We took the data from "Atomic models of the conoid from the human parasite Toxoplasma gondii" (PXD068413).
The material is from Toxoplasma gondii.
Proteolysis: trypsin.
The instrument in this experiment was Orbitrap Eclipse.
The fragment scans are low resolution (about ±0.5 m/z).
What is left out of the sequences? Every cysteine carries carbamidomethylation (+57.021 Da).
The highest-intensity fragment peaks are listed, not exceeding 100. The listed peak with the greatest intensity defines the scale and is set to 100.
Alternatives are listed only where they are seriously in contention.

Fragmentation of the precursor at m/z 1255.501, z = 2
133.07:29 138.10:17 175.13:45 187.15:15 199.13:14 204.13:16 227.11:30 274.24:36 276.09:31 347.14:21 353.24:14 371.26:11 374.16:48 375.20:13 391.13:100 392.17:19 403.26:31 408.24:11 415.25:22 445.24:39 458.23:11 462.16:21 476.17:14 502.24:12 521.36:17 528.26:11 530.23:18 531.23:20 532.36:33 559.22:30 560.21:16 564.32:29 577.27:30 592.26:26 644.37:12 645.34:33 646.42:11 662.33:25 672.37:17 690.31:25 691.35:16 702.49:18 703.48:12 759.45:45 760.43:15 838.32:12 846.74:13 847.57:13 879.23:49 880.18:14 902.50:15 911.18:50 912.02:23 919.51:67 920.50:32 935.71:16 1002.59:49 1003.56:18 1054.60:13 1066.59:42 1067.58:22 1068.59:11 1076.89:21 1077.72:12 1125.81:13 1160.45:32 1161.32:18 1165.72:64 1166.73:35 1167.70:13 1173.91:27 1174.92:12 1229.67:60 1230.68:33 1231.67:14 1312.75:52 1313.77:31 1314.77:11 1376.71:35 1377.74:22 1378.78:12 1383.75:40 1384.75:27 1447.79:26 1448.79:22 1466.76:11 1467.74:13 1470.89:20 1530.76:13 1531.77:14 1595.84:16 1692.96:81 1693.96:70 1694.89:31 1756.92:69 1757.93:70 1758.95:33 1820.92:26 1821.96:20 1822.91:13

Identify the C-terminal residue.
Arginine, symbol R.

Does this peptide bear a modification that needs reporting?
Yes. Modification(s): oxidation on M9 and oxidation on M13.

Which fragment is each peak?
175.13: y1 +R, 274.24: y2 +V, 403.26: y3 +E, 532.36: y4 +E, 645.34: y5 +L, 702.49: y6 +G, 759.45: y7 +G, 919.51: y8 +C, 1066.59: y9 +M(+15.99), 1229.67: y10 +Y, 1376.71: y11 +F, 1447.79: y12 +A, 1820.92: y15 +PEM(+15.99), 911.18: y15^2, 187.15: b2 +GE, 347.14: b3 +C, 462.16: b4 +D, 577.27: b5 +D, 690.31: b6 +L, 902.50: y8-17, 559.22: b5-18, 672.37: b6-18, 662.33: a6, 646.42: y5 13C, 760.43: y7 13C, 920.50: y8 13C, 1067.58: y9 13C, 1230.68: y10 13C, 1377.74: y11 13C, 1448.79: y12 13C, 1821.96: y15 13C

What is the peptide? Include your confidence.
GECDDLPEM(+15.99)AFYM(+15.99)CGGLEEVR
How sure: 99%
Also possible: nothing close